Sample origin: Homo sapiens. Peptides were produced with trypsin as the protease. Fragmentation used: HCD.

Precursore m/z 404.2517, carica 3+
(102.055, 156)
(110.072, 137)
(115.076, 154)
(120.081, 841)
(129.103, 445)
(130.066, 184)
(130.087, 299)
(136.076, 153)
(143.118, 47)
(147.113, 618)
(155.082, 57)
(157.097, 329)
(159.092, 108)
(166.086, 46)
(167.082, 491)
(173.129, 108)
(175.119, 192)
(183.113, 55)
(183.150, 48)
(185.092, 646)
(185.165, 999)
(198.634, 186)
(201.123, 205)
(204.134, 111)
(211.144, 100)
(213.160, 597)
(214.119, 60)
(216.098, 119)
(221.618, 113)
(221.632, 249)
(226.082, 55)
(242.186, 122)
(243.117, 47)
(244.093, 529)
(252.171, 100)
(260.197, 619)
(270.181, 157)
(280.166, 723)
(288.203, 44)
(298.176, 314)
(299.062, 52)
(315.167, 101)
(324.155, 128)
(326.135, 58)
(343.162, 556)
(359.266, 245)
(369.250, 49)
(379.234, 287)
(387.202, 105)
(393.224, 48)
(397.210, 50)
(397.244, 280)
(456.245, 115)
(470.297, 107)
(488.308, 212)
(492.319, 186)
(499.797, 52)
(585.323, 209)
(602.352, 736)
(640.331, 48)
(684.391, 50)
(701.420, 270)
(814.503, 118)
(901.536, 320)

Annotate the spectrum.
y1: 147.11
y2: 260.20
y3: 359.27
y4: 488.31
y5: 602.35
y6: 701.42
y7: 814.50
y8: 901.54
y9 2+: 499.80
b2: 213.16
b4: 397.24
y1-H2O: 129.10
y1-NH3: 130.09
y2-H2O: 242.19
y4-H2O: 470.30
y5-NH3: 585.32
y6-NH3: 684.39
b4-H2O: 379.23
b5-H2O: 492.32
a2: 185.17
a4: 369.25
int(PS-CO): 157.10
int(PS-H2O): 167.08
int(SI-CO): 173.13
int(SI-H2O): 183.11
int(LP-CO): 183.15
int(PS): 185.09
int(SI): 201.12
int(LP): 211.14
int(VN): 214.12
int(NE-CO): 216.10
int(NE-H2O): 226.08
int(NE): 244.09
int(LPS-H2O): 280.17
int(LPS): 298.18
int(VNE): 343.16
int(IVNE): 456.25
int(PSIVNE): 640.33
immonium E: 102.06

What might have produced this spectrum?
VLPSIVNEVLK
Match confidence: very strong

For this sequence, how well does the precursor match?
The computed m/z is 404.2517; the error is therefore 0.0 ppm.

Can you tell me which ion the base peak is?
m/z 185.165 = a2; the first 2 residues (VL), charge 1+, minus CO.

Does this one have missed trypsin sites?
No, none.

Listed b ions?
b2 and b4.